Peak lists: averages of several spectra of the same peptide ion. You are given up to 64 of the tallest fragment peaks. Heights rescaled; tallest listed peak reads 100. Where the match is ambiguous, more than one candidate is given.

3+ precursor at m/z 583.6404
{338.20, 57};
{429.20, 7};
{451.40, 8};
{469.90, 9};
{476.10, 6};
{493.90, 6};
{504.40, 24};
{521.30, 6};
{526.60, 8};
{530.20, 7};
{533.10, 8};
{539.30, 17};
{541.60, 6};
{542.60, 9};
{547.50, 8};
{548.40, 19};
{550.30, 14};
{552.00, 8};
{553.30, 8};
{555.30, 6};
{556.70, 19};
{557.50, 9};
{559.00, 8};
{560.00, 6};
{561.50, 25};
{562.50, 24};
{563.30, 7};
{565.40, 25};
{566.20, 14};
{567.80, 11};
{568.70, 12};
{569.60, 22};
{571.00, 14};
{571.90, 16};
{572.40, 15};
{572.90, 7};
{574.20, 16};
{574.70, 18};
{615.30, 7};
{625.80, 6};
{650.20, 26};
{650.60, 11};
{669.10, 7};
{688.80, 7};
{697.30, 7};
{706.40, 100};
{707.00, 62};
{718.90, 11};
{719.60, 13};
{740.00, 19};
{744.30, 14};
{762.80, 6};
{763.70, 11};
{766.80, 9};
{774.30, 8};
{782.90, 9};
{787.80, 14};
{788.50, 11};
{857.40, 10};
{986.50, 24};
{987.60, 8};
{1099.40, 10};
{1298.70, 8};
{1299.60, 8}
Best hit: IASDVEEIEIAQLYR [high, 99%]
Modified residues: none; Theoretical neutral mass: 1747.8992 Da; Matched intensity: 37%; Bond coverage: 9 of 14; Source protein: Transcription initiation factor TFIID subunit taf73 (taf73, O74319); Taxon: Schizosaccharomyces pombe
Assigned peaks: 338.20: y2, 429.20: b8^2, 451.40: y3, 493.90: b9^2, 550.30: b10^2, 567.80: y9^2, 615.30: b6, 650.20: y5 or b12^2, 697.30: b13-H2O^2, 706.40: b13^2, 744.30: b7, 782.90: y13^2, 787.80: b14^2, 857.40: b8, 986.50: b9, 987.60: b9 13C, 1099.40: b10, 1298.70: b12, 1299.60: b12 13C

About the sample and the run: Taxonomy: Schizosaccharomyces pombe. Fragmentation by CID. Fragments were measured at unit resolution, so match them within 0.5 m/z.